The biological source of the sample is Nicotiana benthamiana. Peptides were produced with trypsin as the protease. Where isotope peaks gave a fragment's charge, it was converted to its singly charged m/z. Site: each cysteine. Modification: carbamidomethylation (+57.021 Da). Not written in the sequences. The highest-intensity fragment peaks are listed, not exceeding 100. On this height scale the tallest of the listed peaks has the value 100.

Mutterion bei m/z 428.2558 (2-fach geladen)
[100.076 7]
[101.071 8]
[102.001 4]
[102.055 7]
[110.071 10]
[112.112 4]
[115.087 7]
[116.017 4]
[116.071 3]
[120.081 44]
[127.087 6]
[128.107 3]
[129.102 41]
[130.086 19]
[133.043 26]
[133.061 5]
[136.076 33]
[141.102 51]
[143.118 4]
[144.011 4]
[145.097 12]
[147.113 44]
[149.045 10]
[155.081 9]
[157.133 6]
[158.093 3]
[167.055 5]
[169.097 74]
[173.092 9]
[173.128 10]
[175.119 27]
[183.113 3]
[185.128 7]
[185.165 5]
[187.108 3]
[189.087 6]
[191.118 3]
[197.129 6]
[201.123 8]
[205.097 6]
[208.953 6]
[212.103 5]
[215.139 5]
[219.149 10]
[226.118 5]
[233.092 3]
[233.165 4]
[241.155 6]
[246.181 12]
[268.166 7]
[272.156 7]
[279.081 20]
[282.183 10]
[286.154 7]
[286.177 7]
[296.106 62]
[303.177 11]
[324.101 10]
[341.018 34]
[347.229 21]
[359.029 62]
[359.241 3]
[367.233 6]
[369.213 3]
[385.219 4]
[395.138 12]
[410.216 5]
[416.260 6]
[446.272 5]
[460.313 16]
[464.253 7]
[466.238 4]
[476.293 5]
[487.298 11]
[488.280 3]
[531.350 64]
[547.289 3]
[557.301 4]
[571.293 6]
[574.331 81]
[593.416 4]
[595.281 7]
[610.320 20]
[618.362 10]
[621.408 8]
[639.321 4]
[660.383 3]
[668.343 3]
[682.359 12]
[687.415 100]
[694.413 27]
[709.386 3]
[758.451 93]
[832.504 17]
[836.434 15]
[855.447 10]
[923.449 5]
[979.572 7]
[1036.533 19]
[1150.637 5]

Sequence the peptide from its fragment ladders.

The precursor's neutral mass is 854.497 Da, given m/z 428.2558 and charge 2+.

For the y series, read from the C-terminus and start from water plus a proton (19.018):
y1 175.119: +156.101 = R
y2 303.177: +128.058 = Q
y3 416.260: +113.083 = L/I
y4 487.298: +71.038 = A
y5 574.331: +87.033 = S
y6 687.415: +113.084 = L/I
y7 758.451: +71.036 = A
Delta (MH+ - last y): 97.05 = P

b ladder as read from the N-terminus, with a proton (1.007) as the base:
b2 169.097: +168.090 = a gap that could be A + P
b3 282.183: +113.086 = L/I
b4 369.213: +87.030 = S

The matched peptide reads PALSALQR and has a calculated mass of 854.497 Da. The ladders do not distinguish L from I.

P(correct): 99%
Fragment assignments:
- 687.42: y6
- 758.45: y7
- 574.33: y5
- 169.10: b2
- 141.10: a2
- 175.12: y1
- 303.18: y2
- 487.30: y4
- 282.18: b3
- 101.07: imm(Q)
- 286.15: y2-NH3
- 416.26: y3
- 557.30: y5-NH3
- 158.09: y1-NH3
- 369.21: b4